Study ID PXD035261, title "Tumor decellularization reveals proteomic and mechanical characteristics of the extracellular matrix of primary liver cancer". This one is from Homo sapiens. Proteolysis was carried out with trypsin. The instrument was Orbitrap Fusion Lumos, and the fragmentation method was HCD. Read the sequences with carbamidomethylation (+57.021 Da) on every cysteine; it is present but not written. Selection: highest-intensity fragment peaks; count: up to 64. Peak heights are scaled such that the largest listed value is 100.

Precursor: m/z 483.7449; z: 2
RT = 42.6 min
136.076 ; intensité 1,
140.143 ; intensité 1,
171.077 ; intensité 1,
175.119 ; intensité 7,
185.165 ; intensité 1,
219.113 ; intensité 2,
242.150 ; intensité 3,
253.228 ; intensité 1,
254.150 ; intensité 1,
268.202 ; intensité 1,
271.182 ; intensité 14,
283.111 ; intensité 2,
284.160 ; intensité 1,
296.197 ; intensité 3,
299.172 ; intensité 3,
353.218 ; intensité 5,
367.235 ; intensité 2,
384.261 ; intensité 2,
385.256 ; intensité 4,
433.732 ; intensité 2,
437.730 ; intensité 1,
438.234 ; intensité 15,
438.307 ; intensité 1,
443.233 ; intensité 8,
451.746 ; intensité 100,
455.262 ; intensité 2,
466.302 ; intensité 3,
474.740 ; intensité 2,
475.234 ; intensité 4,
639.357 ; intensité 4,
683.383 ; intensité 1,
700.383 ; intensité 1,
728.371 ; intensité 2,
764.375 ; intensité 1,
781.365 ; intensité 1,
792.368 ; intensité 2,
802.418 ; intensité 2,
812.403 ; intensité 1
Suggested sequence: M[+15.9949]YDRPLR
Estimated probability: 0.95
Mods: oxidation on M1; Chemical formula: C41H67N13O12S; Precursor error: -0.0 ppm; Bonds covered: 3 of 6; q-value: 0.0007; Source protein: Collagen alpha-3(VI) chain (COL6A3, P12111); Location: 2001-2007; Organism: Homo sapiens; Peptide ends: one end was not made by the enzyme; Order not fixed by the main ion series: M1-D3, P5-L6
Assigned peaks:
imm. Y: 136.076
y1+: 175.119
y4++: 271.182
a2+: 283.111
y3+: 385.256
parent-CH4SO++: 451.746
parent-H2O++: 474.740
parent-NH3++: 475.234
y5-NH3+: 639.357
b6-CH4SO+: 728.371
a6+: 764.375
b6+: 792.368
y6-NH3+: 802.418